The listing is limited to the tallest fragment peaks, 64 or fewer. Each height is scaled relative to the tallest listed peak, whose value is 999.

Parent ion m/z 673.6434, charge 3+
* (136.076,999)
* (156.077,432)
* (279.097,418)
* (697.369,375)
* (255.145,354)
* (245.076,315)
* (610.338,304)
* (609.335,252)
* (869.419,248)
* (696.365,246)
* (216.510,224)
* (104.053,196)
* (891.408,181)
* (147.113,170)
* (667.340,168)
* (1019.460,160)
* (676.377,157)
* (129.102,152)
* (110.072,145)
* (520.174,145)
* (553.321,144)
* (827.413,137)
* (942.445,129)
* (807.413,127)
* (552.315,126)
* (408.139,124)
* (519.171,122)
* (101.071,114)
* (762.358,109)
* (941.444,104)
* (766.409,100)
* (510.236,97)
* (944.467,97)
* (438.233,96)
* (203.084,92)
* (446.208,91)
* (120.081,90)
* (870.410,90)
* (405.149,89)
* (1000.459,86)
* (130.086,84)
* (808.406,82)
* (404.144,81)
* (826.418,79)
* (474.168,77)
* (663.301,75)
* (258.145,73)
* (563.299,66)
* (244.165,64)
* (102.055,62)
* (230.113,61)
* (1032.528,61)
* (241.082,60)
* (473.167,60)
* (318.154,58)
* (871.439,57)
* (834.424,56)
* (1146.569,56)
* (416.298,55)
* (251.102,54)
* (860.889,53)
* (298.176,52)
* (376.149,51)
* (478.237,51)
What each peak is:
147.113: y1 +K
438.233: y3 +YQ
667.340: y5 +TQ
766.409: y6 +V
869.419: y7 +C
1000.459: y8 +M
663.301: b5
762.358: b6 +V
891.408: b7 +E
446.208: b7^2+
1019.460: b8 +Q
510.236: b8^2+
129.102: y1-H2O
130.086: y1-NH3
258.145: y2-NH3
827.413: b7-CH4SO
101.071: Imm-Q
102.055: Imm-E
104.053: Imm-M
136.076: Imm-Y
Proposed sequence: MM[+15.9949]ERVVEQMCVTQYQK, probability 60% or M[+15.9949]MERVVEQMCVTQYQK, probability 40%
Apparently also in the isolation window: FRASTIMPSSSFHVNPTSSEDLRK [z=4] - y3 416.298, b6 676.377, b7 807.413, y9 1032.528, y10 1146.569

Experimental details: The sample was sourced from Mus musculus. Conditions of this sample: strain: C57BL/10J; extract: SDS lysate, MED FASP LysC and trypsin digest. Protease used: trypsin. Which instrument and fragmentation? Q Exactive HF and HCD.